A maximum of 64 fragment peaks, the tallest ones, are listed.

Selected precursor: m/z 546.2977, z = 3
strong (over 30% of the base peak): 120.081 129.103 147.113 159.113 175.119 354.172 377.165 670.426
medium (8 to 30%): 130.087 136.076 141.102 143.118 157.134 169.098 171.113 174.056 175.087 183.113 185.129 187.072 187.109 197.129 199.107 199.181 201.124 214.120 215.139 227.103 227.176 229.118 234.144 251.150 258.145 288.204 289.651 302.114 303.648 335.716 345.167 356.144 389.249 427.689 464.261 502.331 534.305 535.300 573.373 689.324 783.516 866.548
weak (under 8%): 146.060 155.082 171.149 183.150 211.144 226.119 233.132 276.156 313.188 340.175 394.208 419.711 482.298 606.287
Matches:
* TPEELHM(+15.99)LPAITLR | firm
Modifications: oxidation on M7
Elemental formula: C72H121N19O22S
Theoretical neutral mass: 1635.8654 Da
Intensity explained: 36%
Bond coverage: 10 of 13
Protein match: Transmembrane protein (tag-280, Q9U3J2)
Stretches of unproven order: T1-P2, E3-L5
Matched peaks: {"y_1": 175.12, "y_2": 288.20, "y_3": 389.25, "y_4": 502.33, "y_5": 573.37, "y_6": 670.43, "y_6²⁺": 335.72, "y_7": 783.52, "y_9²⁺": 534.31, "b_2": 199.11, "b_6²⁺": 354.17, "b_7²⁺": 427.69, "y_8-CH4SO": 866.55, "b_6-H2O": 689.32, "b_6-H2O²⁺": 345.17, "a_2": 171.11, "internal-PEE": 356.14, "internal-PEELH": 606.29}

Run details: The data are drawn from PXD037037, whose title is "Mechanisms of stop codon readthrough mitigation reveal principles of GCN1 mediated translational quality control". Species listed for the study: Caenorhabditis elegans and Homo sapiens. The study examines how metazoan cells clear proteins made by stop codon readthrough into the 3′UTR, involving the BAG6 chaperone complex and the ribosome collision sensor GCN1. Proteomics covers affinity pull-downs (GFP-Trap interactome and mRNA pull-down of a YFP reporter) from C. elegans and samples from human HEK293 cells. Protease used: trypsin. Instrument used: Q Exactive HF. Fragmentation used: HCD.